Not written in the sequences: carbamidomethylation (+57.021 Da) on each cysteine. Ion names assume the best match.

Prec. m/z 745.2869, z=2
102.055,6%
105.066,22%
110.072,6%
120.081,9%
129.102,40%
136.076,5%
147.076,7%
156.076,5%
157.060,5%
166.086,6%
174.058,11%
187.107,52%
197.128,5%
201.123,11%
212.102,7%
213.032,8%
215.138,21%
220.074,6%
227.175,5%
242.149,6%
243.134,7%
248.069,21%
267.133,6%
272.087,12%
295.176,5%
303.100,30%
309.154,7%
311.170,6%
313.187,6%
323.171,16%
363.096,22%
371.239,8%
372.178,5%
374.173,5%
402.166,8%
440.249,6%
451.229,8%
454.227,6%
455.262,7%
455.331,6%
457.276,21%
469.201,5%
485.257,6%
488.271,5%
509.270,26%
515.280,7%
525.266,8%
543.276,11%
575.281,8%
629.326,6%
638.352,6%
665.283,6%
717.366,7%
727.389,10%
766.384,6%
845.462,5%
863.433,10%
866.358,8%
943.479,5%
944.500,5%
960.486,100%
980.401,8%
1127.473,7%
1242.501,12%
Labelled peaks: [(166.086, "y(1)"), (267.133, "y(2)"), (665.283, "y(6)"), (866.358, "y(8)"), (980.401, "y(9)"), (1127.473, "y(10)"), (1242.501, "y(11)"), (248.069, "b(2)"), (363.096, "b(3)"), (220.074, "a(2)"), (110.072, "immonium H"), (120.081, "immonium F")]
Matches:
#1 SCDFNSNSHSSTF: very strong, 99%
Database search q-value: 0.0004
Residues whose order the peaks leave open: S1-C2, S6-N7, S8-S11

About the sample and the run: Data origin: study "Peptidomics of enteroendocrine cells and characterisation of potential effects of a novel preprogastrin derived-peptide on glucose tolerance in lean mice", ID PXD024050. This one is from Mus musculus. Digestion protocol: none (no protease). The mass spectrometer used for acquisition was Q Exactive.